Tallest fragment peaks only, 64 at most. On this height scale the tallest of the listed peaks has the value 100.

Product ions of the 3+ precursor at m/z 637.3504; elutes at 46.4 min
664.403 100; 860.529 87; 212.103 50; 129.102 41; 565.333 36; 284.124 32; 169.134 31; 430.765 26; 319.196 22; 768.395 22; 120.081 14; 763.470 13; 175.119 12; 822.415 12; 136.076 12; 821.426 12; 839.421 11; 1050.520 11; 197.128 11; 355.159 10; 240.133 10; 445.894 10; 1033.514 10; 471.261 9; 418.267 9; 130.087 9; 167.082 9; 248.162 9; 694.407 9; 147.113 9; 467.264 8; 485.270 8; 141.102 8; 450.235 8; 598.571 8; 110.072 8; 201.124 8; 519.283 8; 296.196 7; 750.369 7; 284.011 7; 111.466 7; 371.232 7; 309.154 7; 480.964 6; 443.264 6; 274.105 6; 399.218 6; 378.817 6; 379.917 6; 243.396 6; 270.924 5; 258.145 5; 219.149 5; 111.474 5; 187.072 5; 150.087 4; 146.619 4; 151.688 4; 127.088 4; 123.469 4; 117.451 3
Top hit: Q[Deamidated]KLNPADAPNPVVFVATK
Conf.: 98%
Mods: deamidation on Q1 | Molecular formula: C87H140N22O26 | Monoisotopic mass: 1909.0309 Da | Precursor mass error: -0.8 ppm | Intensity explained: 76% | Protein match: Metastasis-associated protein MTA2 (MTA2, O94776) | Species: Homo sapiens | Precursor neutral mass: 1909.029 Da | Order not fixed by the main ion series: Q1-K2, P5-D7, P9-N10
Ion assignments:
664.403 100 (y6+); 860.529 87 (y8+); 212.103 50 (internal NP); 129.102 41 (y1-H2O+); 565.333 36 (y5+); 284.124 32 (internal PAD); 169.134 31 (internal PV-CO); 430.765 26 (y8++); 319.196 22 (y3+); 768.395 22 (b7+); 120.081 14 (immonium F); 763.470 13 (y7+); 175.119 12 (?); 822.415 12 (?); 136.076 12 (?); 821.426 12 (b8-H2O+); 839.421 11 (b8+); 1050.520 11 (b10+); 197.128 11 (internal PV); 355.159 10 (internal PADA); 240.133 10 (b2-H2O+); 445.894 10 (?); 1033.514 10 (?); 471.261 9 (?); 418.267 9 (y4+); 130.087 9 (y1-NH3+); 167.082 9 (?); 248.162 9 (y2+); 694.407 9 (?); 147.113 9 (y1+); 467.264 8 (b4-H2O+); 485.270 8 (b4+); 141.102 8 (?); 450.235 8 (?); 598.571 8 (?); 110.072 8 (?); 201.124 8 (y4-NH3++); 519.283 8 (?); 296.196 7 (internal PVV); 750.369 7 (b7-H2O+); 284.011 7 (?); 111.466 7 (?); 371.232 7 (b3+); 309.154 7 (internal PNP); 480.964 6 (?); 443.264 6 (internal PVVF); 274.105 6 (?); 399.218 6 (?); 378.817 6 (?); 379.917 6 (?); 243.396 6 (?); 270.924 5 (?); 258.145 5 (b2+); 219.149 5 (?); 111.474 5 (?); 187.072 5 (internal AD); 150.087 4 (?); 146.619 4 (?); 151.688 4 (?); 127.088 4 (?); 123.469 4 (?); 117.451 3 (?)

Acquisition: In terms of species, the sample is from Homo sapiens. Protease: trypsin. MS2 fragmentation method: HCD.